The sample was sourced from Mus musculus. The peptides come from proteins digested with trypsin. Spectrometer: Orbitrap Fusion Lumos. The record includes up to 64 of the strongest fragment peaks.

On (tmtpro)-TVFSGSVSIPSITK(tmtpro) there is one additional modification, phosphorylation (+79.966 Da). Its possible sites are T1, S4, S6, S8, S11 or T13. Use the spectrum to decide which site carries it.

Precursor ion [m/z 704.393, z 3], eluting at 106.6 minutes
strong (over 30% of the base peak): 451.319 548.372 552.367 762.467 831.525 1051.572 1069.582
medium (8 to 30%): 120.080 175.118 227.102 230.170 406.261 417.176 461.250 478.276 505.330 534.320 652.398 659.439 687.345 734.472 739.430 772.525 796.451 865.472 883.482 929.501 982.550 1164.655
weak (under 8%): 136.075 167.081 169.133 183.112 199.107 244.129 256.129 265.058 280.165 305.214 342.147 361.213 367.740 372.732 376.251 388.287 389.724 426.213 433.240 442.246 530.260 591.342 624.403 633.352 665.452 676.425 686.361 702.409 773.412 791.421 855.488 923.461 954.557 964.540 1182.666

S11 fits y2 at 552.367 and y3 at 665.452; the alternative, T13, fails to. Compatible with y5 at 929.501, b8 at 1069.582 and b9 at 1182.666: S11. Not compatible: S8. What is seen for b6 at 883.482, y5 at 929.501 and b8 at 1069.582 fits S11 and does not fit S6. The position is S11, as in (tmtpro)-TVFSGSVSIPS(ph)ITK(tmtpro).

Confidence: very high
Assignments:
| m/z | ion |
|---|---|
| 120.080 | imm F |
| 244.129 | GSV internal |
| 265.058 | PS(ph) internal |
| 305.214 | whole tag |
| 367.740 | y4-H3PO4++ |
| 406.261 | b1 |
| 451.319 | y1 |
| 505.330 | b2 |
| 552.367 | y2 |
| 624.403 | a3 |
| 652.398 | b3 |
| 665.452 | y3 |
| 734.472 | y4-H3PO4 |
| 739.430 | b4 |
| 796.451 | b5 |
| 831.525 | y5-H3PO4 |
| 855.488 | a6 |
| 865.472 | b6-H2O |
| 883.482 | b6 |
| 929.501 | y5 |
| 954.557 | a7 |
| 964.540 | b7-H2O |
| 982.550 | b7 |
| 1051.572 | b8-H2O |
| 1069.582 | b8 |
| 1164.655 | b9-H2O |
| 1182.666 | b9 |